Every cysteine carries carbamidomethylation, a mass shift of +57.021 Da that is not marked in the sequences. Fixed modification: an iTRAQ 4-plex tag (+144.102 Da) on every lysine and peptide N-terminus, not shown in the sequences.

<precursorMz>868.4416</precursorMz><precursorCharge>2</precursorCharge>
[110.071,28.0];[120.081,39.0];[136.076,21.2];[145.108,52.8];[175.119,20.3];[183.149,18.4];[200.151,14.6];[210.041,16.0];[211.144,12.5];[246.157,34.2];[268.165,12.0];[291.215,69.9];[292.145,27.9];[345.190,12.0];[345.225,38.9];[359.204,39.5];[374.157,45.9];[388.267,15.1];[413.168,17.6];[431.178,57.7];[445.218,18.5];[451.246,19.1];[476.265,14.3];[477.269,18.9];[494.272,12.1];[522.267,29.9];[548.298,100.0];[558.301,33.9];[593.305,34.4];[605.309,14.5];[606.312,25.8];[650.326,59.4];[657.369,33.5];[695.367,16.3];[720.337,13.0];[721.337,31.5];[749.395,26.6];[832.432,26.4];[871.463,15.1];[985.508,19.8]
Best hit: M[+15.9949]PLGFTFSFPCK
Conf.: 90%
Elemental formula: C76[13C]6H122N16[15N]2O19S2
Monoisotopic mass: 1734.8717 Da
Precursor mass error: -1.8 ppm
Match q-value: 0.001
Source protein: Hexokinase-1 (Hk1, P17710)
Matched peaks: 120.081 [imm. F] | 145.108 [intact tag] | 268.165 [internal PLG] | 291.215 [y1] | 292.145 [b1] | 451.246 [y2] | 548.298 [y3] | 695.367 [y4]

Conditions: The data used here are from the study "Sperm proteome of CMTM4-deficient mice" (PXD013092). organism=Mus musculus. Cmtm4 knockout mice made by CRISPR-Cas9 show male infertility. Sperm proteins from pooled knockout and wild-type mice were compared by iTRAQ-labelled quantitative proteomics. Recorded for this sample: material: sperm; itraq mix: Cmtm4 knockout and wild type. Proteolysis was carried out with trypsin. Source instrument: Q Exactive.